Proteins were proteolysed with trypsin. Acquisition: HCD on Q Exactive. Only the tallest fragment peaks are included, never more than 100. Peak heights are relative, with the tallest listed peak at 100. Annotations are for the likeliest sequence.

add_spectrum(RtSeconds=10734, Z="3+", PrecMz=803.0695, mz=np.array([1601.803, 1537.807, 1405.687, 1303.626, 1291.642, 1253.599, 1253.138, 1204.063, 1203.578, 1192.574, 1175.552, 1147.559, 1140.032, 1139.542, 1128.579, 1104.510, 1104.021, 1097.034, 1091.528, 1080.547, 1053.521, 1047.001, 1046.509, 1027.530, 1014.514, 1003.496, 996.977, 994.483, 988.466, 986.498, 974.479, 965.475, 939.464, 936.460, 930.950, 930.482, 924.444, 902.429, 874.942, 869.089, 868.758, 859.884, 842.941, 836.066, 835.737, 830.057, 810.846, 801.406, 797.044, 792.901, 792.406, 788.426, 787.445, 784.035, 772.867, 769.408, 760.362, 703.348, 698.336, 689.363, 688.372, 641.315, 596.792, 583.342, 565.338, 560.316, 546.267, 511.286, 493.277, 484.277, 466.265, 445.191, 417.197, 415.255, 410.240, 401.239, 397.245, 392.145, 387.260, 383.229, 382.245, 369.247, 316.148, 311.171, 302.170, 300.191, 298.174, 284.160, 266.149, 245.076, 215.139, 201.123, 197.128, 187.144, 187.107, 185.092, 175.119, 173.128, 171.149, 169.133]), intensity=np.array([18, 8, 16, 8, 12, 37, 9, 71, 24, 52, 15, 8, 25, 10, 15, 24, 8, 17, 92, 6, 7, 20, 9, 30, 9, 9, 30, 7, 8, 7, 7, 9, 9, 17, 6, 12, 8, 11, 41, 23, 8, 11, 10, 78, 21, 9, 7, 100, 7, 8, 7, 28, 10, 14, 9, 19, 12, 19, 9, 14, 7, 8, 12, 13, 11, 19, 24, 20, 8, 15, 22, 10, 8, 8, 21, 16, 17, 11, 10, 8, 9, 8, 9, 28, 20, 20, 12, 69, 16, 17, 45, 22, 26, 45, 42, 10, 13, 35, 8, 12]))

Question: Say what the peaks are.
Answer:
m/z 173.13: SI-CO internal
m/z 175.12: y1
m/z 185.09: PS internal
m/z 187.14: a2
m/z 197.13: b2-H2O
m/z 201.12: SI internal
m/z 215.14: b2
m/z 245.08: DE internal
m/z 284.16: b3-H2O
m/z 298.17: VTP internal
m/z 302.17: b3
m/z 311.17: PVN internal
m/z 316.15: SID internal
m/z 387.26: a4
m/z 392.15: DEF internal
m/z 397.25: b4-H2O
m/z 410.24: PVNV internal
m/z 415.26: b4
m/z 417.20: TSID internal
m/z 445.19: SIDE internal
m/z 511.29: PVNVT internal
m/z 546.27: y9++
m/z 596.79: y10++
m/z 641.32: b6-H2O
m/z 703.35: y12++
m/z 769.41: y14-CH4SO++
m/z 792.41: y14-H2O++
m/z 792.90: y14-NH3++
m/z 801.41: y14++
m/z 842.94: y15-CH4SO++
m/z 874.94: y15++
m/z 930.48: y8-CH4SO
m/z 930.95: y16-NH3++
m/z 939.46: y16++
m/z 988.47: y17-NH3++
m/z 994.48: y8
m/z 996.98: y17++
m/z 1027.53: y9-CH4SO
m/z 1053.52: y18++
m/z 1091.53: y9
m/z 1097.03: y19++
m/z 1128.58: y10-CH4SO
m/z 1147.56: y20++
m/z 1175.55: y10-NH3
m/z 1192.57: y10
m/z 1291.64: y11
m/z 1405.69: y12
m/z 1537.81: y14-CH4SO
m/z 1601.80: y14

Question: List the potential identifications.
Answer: ITSIDEFPVNVTPSSHM(ox)LFTR (confidence 99%)

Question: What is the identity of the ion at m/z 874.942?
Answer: m/z 874.942 represents y15++, namely the last 15 residues (FPVNVTPSSHMLFTR), charge 2+.

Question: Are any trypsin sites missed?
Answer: None.

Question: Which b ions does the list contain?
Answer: b2, b3 and b4.

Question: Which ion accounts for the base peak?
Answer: m/z 801.406 corresponds to y14++, i.e. the last 14 residues (PVNVTPSSHMLFTR), charge 2+.